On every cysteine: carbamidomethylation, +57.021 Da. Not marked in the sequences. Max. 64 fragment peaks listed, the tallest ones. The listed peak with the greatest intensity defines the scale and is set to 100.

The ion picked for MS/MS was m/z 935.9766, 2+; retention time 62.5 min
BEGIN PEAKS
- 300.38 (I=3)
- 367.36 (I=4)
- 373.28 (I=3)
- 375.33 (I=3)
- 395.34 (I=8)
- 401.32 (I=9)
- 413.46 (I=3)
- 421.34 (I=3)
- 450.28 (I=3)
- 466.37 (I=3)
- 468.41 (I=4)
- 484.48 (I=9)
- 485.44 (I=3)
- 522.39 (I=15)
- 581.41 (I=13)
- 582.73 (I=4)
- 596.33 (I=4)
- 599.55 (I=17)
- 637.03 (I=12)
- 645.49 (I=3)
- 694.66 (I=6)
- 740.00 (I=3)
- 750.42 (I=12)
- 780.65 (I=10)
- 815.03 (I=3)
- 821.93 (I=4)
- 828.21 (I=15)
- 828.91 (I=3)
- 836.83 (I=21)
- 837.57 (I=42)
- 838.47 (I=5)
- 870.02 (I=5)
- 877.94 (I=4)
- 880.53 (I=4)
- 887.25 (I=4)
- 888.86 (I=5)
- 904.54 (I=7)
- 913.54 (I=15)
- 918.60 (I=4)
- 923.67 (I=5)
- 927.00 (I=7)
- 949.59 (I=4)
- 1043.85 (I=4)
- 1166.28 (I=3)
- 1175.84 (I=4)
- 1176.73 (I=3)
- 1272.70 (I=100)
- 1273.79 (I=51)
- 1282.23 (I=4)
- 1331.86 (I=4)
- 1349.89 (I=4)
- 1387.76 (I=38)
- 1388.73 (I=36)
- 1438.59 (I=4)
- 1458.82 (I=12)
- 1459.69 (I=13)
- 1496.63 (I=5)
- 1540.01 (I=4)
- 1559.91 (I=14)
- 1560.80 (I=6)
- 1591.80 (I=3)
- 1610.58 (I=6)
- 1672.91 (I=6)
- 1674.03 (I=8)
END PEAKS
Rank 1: VVLTADPDFYDIFIDK
Probability: 99%
Molecular formula: C89H131N17O27
Mass error: -0.7 ppm
Matched intensity: 71%
Backbone bonds with an ion: 9 of 15
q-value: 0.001
Measured neutral mass: 1869.939 Da
Fragment matches:
375.33	y3
522.39	y4
750.42	y6
913.54	y7
1272.70	y10
637.03	y10^2
1387.76	y11
694.66	y11^2
1458.82	y12
1559.91	y13
780.65	y13^2
1672.91	y14
836.83	y14^2
413.46	b4
484.48	b5
599.55	b6
1349.89	b12
828.21	y14-H2O^2
395.34	b4-H2O
466.37	b5-H2O
581.41	b6-H2O
1331.86	b12-H2O
1591.80	b14-H2O
485.44	b5 13C
1273.79	y10 13C
1388.73	y11 13C
1459.69	y12 13C
1560.80	y13 13C
1674.03	y14 13C

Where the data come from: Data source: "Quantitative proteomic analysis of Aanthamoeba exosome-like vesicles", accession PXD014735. The material is from Acanthamoeba castellanii. The sample: strain: ATCC 30010; material: extracellular vesicles from culture supernatant; medium: PYG medium (proteose peptone yeast extract glucose); extract: exosome-like vesicle protein, trypsin digest, desalted. The sample was digested using trypsin. MS2 spectra: CID, acquired on LTQ Orbitrap. Fragment tolerance: 0.5 m/z.